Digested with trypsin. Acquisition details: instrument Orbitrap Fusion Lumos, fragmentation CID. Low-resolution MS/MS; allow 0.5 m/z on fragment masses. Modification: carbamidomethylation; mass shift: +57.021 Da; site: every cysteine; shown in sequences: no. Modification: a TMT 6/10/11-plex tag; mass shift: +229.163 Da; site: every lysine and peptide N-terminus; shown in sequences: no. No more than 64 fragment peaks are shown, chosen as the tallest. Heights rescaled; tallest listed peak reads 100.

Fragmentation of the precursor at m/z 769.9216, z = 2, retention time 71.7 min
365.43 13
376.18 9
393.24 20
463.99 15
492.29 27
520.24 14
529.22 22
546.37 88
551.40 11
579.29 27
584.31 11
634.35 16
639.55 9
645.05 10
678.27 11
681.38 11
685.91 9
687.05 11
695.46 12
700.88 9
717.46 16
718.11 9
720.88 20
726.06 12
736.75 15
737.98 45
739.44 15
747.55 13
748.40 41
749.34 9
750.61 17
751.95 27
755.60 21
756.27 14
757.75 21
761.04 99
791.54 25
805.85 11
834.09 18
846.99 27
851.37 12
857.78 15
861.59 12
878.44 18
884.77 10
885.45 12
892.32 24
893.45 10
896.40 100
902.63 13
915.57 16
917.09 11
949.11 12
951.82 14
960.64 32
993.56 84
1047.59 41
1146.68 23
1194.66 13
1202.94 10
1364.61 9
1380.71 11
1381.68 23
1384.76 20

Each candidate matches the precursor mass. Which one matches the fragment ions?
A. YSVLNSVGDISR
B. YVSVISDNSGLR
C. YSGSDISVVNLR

Choice B, YVSVISDNSGLR. Match counts for b and y ions: 7 for A, 15 for B and 6 for C.

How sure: 99%
Annotation: y5 (546.37) | y7 (748.40) | y8 (861.59) | y9 (960.64) | y10 (1047.59) | y11 (1146.68) | b1 (393.24) | b2 (492.29) | b3 (579.29) | b5 (791.54) | b6 (878.44) | b7 (993.56) | b9 (1194.66) | a3 (551.40) | precursor-H2O++ (761.04) | y7 M+1 (749.34)